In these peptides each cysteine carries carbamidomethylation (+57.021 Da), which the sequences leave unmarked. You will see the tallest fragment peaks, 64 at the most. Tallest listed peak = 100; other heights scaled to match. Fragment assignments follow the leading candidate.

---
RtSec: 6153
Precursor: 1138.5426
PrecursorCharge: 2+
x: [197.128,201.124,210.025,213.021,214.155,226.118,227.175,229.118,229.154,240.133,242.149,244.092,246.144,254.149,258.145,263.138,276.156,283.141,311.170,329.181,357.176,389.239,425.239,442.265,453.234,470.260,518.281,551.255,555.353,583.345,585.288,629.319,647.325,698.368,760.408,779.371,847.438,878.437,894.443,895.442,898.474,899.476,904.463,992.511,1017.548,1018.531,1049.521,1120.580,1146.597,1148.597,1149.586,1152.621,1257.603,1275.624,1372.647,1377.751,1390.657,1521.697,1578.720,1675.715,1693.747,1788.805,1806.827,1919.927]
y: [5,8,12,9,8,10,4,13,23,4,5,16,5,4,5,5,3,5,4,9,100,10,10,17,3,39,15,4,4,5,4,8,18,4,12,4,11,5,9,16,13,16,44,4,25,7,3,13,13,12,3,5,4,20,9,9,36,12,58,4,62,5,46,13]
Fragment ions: a2 (201.124), internal QI-CO (214.155), internal IL (227.175), b2 (229.118), internal QI (242.149), internal DQ (244.092), y2-H2O (258.145), y2 (276.156), a3 (329.181), b3 (357.176), y3 (389.239), a4 (442.265), b4-NH3 (453.234), b4 (470.260), y4 (518.281), a5 (555.353), b5 (583.345), y5-H2O (629.319), y5 (647.325), b6 (698.368), y6 (760.408), y7 (847.438), y8 (904.463), y9 (1017.548), y10 (1146.597), y11 (1275.624), y12 (1390.657), y13 (1521.697), y14 (1578.720), y15 (1693.747), y16-H2O (1788.805), y16 (1806.827), y17 (1919.927)
Top hit: LDQILN(+0.98)GMDEELGSLEELEK
ID confidence: confident, 99%
Chemical formula: C96H158N22O39S
Calculated monoisotopic mass: 2275.0777 Da
Residues whose order the peaks leave open: L1-D2, E19-K20

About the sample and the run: The sample analysed here came from Homo sapiens. Proteomic comparison of early stage (IA/IB) lung adenocarcinoma tumor tissue with matched adjacent non-malignant lung tissue from current or former smokers, 38 paired samples. Each sample was analysed in triplicate LC-MS/MS runs in randomized blocks; proteins were related to clinicopathological variables and survival. Experimental condition: material: lung tissue; clinical group: adjacent non-malignant lung tissue; method: nanoLC-MS/MS, Q Exactive Plus, data-dependent, label-free. Precursors were fragmented using HCD.